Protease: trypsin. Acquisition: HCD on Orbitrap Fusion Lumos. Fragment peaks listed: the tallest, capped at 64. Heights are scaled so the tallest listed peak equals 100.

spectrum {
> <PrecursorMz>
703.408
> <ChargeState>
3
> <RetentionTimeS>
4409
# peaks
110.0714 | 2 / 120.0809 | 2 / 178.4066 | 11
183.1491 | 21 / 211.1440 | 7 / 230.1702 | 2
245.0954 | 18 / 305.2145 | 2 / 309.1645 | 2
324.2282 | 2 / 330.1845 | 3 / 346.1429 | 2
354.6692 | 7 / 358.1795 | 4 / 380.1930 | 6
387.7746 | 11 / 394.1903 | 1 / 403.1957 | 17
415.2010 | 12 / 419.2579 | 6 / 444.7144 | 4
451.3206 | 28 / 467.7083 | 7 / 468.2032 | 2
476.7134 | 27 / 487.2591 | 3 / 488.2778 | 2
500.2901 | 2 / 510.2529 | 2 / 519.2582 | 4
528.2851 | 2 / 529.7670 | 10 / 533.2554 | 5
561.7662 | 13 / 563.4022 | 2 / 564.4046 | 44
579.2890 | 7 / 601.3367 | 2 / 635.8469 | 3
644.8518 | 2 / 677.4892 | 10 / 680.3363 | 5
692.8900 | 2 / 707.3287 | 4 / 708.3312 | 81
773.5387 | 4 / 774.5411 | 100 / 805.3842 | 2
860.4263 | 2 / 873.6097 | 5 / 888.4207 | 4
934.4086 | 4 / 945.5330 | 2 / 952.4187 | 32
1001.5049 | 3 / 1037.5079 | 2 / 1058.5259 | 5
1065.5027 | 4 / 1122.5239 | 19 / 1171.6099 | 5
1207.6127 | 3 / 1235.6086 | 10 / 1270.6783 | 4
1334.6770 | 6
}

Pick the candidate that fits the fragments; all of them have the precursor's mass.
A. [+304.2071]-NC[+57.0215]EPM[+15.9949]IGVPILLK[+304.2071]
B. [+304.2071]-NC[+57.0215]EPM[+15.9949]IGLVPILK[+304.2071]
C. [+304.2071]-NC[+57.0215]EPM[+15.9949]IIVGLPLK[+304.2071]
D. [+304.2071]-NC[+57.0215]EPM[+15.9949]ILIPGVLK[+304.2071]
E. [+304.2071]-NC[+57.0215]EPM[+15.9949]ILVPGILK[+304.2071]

The answer is [+304.2071]-NC[+57.0215]EPM[+15.9949]IGLVPILK[+304.2071], option B. Totals of matched b and y ions: 10 for A, 15 for B, 11 for C, 8 for D and 9 for E.

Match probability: 99%
Peaks accounted for:
PI-CO internal: 183.1491
PI internal: 211.1440
PM[+15.9949] internal: 245.0954
intact tag: 305.2145
PIL internal: 324.2282
PM[+15.9949]I internal: 358.1795
y4++: 387.7746
PM[+15.9949]IG internal: 415.2010
b1: 419.2579
y1: 451.3206
PM[+15.9949]IGL internal: 528.2851
y2: 564.4046
b2: 579.2890
y3: 677.4892
a3: 680.3363
b3: 708.3312
y4: 774.5411
b4: 805.3842
y5: 873.6097
b5-CH4SO: 888.4207
b5-H2O: 934.4086
b5: 952.4187
b6-CH4SO: 1001.5049
a6: 1037.5079
b7-CH4SO: 1058.5259
b6: 1065.5027
b7: 1122.5239
b8-CH4SO: 1171.6099
a8: 1207.6127
b8: 1235.6086
b9-CH4SO: 1270.6783
b9: 1334.6770